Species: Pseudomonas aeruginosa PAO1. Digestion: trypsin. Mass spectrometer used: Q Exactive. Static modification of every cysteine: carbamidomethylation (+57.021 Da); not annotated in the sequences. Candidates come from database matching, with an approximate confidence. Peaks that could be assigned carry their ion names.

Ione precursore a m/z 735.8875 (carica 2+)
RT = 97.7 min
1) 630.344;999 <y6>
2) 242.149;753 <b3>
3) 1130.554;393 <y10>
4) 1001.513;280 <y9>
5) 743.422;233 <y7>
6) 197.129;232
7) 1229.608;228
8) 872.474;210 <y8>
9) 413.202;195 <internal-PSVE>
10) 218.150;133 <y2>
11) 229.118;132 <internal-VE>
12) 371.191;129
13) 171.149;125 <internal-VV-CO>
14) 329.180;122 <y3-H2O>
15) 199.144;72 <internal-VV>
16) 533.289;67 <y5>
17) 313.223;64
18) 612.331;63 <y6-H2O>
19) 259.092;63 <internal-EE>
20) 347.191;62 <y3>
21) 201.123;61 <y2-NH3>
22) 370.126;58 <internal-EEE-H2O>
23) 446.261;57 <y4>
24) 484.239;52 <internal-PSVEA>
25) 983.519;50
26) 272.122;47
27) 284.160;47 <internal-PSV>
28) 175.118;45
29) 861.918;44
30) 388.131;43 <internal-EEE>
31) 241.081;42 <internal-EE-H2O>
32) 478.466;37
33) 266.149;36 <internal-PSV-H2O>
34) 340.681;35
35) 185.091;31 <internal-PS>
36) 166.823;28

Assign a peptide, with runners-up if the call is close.
AAVVEEELPSVEAK
How sure: confident, 99%

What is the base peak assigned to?
m/z 630.344: y6, the last 6 residues (PSVEAK), charge 1+.

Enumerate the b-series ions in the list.
b3.

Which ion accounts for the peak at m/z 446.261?
That's y4 at m/z 446.261, in other words the last 4 residues (VEAK), charge 1+.

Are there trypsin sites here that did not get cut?
There are none.